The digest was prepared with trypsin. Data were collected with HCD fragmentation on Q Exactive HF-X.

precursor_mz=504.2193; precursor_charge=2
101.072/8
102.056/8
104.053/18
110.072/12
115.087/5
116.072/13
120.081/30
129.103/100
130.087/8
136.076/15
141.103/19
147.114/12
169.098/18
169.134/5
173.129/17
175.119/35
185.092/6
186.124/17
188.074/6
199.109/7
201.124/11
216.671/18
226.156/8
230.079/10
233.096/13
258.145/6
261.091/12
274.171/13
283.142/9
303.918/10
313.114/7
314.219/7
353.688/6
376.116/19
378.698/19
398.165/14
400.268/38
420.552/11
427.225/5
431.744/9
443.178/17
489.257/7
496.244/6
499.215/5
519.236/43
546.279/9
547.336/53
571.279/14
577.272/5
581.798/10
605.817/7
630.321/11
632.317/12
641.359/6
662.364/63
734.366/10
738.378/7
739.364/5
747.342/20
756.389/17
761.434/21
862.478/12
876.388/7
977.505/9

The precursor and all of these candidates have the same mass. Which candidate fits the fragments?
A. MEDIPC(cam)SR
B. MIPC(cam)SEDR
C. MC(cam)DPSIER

A: MEDIPC(cam)SR. Match counts for b and y ions: 7 for A, 2 for B and 2 for C.

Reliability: 0.99
Annotation: 175.12 y1; 519.24 y4; 632.32 y5; 747.34 y6; 876.39 y7; 261.09 b2; 376.12 b3; 233.10 a2; 102.06 imm. E; 104.05 imm. M
Probably co-isolated: GKKPTEDPANDTVDFPKR [z=4] - 186.12 b2; 314.22 b3; 400.27 y3; 547.34 y4; 641.36 b6; 662.36 y5; 756.39 b7; 761.43 y6; 862.48 y7; 977.51 y8